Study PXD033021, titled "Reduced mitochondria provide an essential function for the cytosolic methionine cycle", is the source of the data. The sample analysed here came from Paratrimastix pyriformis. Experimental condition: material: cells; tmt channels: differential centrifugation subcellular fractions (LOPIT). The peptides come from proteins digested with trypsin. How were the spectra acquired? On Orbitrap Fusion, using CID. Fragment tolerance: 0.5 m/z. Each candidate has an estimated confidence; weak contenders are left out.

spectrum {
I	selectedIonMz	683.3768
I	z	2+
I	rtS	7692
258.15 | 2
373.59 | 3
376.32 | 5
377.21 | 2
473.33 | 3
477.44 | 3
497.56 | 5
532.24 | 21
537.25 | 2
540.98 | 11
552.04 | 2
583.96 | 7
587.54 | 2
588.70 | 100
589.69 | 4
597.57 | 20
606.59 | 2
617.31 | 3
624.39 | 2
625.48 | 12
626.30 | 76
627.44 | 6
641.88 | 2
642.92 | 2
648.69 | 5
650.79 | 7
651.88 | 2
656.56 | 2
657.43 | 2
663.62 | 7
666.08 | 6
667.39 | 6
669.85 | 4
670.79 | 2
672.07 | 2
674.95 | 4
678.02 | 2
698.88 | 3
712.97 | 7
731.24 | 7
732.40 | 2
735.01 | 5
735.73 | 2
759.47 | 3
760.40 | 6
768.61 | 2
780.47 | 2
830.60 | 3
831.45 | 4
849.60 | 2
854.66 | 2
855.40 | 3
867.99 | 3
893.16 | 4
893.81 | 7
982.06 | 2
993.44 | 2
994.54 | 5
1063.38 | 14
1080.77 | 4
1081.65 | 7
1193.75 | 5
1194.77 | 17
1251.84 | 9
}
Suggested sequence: [TMT6plex]-ALTTDVYSIGP, probability 90%
Modifications: a TMT 6/10/11-plex tag on the N-terminus
Mass error: +0.0 ppm
Cleavages seen: 5 of 10
Observed mass: 1364.739 Da
Ions assigned: 731.24 (b_5), 1193.75 (b_9), 1080.77 (b_8), 617.31 (y_6-H2O), 830.60 (b_6), 993.44 (b_7)